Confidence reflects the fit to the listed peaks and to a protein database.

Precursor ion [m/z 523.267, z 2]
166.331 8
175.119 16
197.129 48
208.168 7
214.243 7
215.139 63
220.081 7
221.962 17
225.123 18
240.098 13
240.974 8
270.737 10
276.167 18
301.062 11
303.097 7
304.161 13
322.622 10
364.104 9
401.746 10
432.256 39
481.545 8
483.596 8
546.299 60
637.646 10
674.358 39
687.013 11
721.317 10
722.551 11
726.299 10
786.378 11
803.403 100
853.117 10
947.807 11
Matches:
1. EIEQNGVTR: secure
Monoisotopic mass: 1044.5200 Da; Intensity explained: 57%; Cleavages seen: 6 of 8; Protein's organism: Mus musculus; Measured neutral mass: 1044.519 Da; Residues the ladder does not order: E1-I2, G6-V7
Annotated peaks:
175.119,y1
215.139,a2
225.123,b2-H2O
276.167,y2
432.256,y4
546.299,y5
674.358,y6
786.378,y7-NH3
803.403,y7

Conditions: Species of origin: Mus musculus. Experimental condition: material: RNA pull-down eluate from differentiated neuronal cell lysate; extract: desthiobiotinylated RNA affinity purification. Digestion of the proteins employed trypsin. Acquisition was done on Q Exactive HF. These are deconvoluted peaks, so an ion of higher charge, the precursor included, can appear at its 1+ m/z.